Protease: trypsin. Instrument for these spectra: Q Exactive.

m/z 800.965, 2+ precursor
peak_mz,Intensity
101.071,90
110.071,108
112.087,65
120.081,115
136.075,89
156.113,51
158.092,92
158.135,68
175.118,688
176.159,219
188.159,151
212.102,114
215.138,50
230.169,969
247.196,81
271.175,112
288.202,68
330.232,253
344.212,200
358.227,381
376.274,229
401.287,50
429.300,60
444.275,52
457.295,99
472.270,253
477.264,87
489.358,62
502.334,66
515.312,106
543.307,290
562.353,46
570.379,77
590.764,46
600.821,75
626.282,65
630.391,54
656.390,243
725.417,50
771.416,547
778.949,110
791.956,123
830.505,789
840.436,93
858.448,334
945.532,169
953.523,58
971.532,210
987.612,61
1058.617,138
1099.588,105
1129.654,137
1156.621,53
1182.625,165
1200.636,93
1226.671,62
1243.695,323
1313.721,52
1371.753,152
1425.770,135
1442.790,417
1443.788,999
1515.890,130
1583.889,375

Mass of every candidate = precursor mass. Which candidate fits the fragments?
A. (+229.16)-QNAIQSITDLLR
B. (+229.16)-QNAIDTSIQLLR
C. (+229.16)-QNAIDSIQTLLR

Candidate C. Counting the matched b and y ions gives 13 for A, 15 for B and 20 for C.

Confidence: very strong, 99%
Peak identities:
- tag ion, 230.169
- y7, 830.505
- y1, 175.118
- b5, 771.416
- b1, 358.227
- b6, 858.448
- y11, 1243.695
- b3, 543.307
- a1, 330.232
- b2, 472.270
- b4, 656.390
- b7, 971.532
- y8, 945.532
- b9-H2O, 1182.625
- y9, 1058.617
- y10, 1129.654
- precursor-H2O^2, 791.956
- y2-NH3, 271.175
- a3, 515.312
- b8, 1099.588
- b6-H2O, 840.436
- b9, 1200.636
- y1-NH3, 158.092
- Imm-Q, 101.071
- y2, 288.202
- y4, 502.334
- Imm-R-NH3, 112.087
- y11-NH3, 1226.671
- b7-H2O, 953.523
- y5, 630.391
- a2, 444.275
- b10, 1313.721
- y3, 401.287
- internal-TL, 215.138